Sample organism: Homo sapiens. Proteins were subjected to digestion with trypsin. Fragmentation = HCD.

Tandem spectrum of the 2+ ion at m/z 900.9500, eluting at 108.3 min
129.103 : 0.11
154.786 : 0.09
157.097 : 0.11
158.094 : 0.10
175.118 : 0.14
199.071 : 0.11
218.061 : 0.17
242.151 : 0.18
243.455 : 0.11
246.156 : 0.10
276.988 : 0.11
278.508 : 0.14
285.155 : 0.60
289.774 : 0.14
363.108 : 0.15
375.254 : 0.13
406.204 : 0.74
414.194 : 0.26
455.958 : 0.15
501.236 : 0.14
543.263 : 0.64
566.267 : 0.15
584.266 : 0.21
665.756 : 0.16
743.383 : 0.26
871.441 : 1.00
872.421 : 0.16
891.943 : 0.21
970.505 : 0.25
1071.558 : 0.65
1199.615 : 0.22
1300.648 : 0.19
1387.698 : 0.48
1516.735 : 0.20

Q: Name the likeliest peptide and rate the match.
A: (carb)-LQESTQTVQSLHGSSR [confident, 99%]

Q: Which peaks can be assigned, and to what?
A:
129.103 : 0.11 [a1]
154.786 : 0.09 [?]
157.097 : 0.11 [b1]
158.094 : 0.10 [y1-NH3]
175.118 : 0.14 [y1]
199.071 : 0.11 [?]
218.061 : 0.17 [?]
242.151 : 0.18 [?]
243.455 : 0.11 [?]
246.156 : 0.10 [?]
276.988 : 0.11 [?]
278.508 : 0.14 [?]
285.155 : 0.60 [b2]
289.774 : 0.14 [?]
363.108 : 0.15 [?]
375.254 : 0.13 [?]
406.204 : 0.74 [y4]
414.194 : 0.26 [b3]
455.958 : 0.15 [?]
501.236 : 0.14 [b4]
543.263 : 0.64 [y5]
566.267 : 0.15 [?]
584.266 : 0.21 [b5-H2O]
665.756 : 0.16 [?]
743.383 : 0.26 [y7]
871.441 : 1.00 [y8]
872.421 : 0.16 [?]
891.943 : 0.21 [prec-H2O 2+]
970.505 : 0.25 [y9]
1071.558 : 0.65 [y10]
1199.615 : 0.22 [y11]
1300.648 : 0.19 [y12]
1387.698 : 0.48 [y13]
1516.735 : 0.20 [y14]

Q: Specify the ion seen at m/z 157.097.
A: The peak at m/z 157.097 is b1: the first residue (L), charge 1+.

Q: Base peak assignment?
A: It is y8 at m/z 871.441: the last 8 residues (QSLHGSSR), charge 1+.

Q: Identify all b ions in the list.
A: b1, b2, b3 and b4.

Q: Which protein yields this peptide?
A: Serine/threonine-protein kinase MRCK beta (CDC42BPB, Q9Y5S2), residues 461 to 476.